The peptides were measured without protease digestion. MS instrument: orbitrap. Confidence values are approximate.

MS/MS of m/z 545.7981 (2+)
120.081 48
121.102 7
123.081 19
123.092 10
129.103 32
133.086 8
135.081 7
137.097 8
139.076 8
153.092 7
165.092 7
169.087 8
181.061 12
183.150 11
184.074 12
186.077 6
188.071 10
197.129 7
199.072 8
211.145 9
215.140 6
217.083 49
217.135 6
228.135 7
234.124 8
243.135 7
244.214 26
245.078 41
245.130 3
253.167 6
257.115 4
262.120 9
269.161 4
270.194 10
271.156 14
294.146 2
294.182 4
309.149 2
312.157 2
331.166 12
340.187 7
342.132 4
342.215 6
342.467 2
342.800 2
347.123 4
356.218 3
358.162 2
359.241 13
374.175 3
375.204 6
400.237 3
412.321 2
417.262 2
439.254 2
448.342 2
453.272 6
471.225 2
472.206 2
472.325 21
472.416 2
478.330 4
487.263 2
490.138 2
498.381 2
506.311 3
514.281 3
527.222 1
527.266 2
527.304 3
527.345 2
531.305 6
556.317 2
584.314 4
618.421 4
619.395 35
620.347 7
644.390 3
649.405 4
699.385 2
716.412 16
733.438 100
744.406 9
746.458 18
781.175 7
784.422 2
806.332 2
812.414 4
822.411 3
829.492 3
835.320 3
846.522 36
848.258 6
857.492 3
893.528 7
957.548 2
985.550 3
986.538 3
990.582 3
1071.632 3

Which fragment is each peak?
359.241 y_3 +RAL | 472.325 y_4 +L | 619.395 y_5 +F | 733.438 y_6 +N | 846.522 y_7 +I | 245.078 b_2 +DE | 358.162 b_3 +I | 472.206 b_4 +N | 342.215 y_3-NH3 | 716.412 y_6-NH3 | 829.492 y_7-NH3 | 957.548 y_8-H2O | 217.083 a_2 | 215.140 internal-EI-CO | 228.135 internal-IN | 234.124 internal-NF-CO | 243.135 internal-EI | 262.120 internal-NF | 270.194 internal-LR | 375.204 internal-INF | 417.262 internal-FLR | 531.305 internal-NFLR | 120.081 immonium F

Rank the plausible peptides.
1. DEINFLRAL - almost certain, 99%